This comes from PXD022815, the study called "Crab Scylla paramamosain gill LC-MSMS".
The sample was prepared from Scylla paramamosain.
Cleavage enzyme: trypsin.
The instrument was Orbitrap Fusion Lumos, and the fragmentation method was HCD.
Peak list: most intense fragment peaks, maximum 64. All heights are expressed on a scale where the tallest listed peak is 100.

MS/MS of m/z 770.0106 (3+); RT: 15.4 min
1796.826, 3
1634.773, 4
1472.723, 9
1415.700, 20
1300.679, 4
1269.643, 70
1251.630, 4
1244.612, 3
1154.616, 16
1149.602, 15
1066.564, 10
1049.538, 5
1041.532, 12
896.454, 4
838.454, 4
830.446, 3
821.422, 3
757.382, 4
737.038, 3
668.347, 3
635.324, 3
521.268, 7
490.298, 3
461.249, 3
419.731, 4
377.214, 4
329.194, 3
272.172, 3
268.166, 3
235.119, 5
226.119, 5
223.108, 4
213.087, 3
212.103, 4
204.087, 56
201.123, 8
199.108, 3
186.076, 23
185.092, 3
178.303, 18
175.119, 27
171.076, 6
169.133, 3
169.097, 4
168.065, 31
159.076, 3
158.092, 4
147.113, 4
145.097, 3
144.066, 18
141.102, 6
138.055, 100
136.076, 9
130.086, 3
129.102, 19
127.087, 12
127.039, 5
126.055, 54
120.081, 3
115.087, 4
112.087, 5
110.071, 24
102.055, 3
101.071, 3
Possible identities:
* DLPHN(+1241.45)ITTR	90%
Theoretical neutral mass: 2307.0112 Da
Error: -0.5 ppm
Bond coverage: 4 of 8
Observed mass: 2307.010 Da
Peak annotations: y1 (175.119), y3 (377.214), y4 (490.298), y7 (838.454), y7++ (419.731), y1-NH3 (158.092), y7-NH3 (821.422), a2 (201.123), ox HexNAc fragment (138.055), ox HexNAc fragment (144.066), ox HexNAc-2H2O (168.065), ox HexNAc-H2O (186.076), ox HexNAc (204.087), Y1++ (635.324), Y0 (1066.564), Y1 (1269.643), Y1+Fuc (1415.700), Y2 (1472.723), Y3 (1634.773), Y4 (1796.826), int. PH (235.119), immonium H (110.071), immonium R-NH3 (112.087)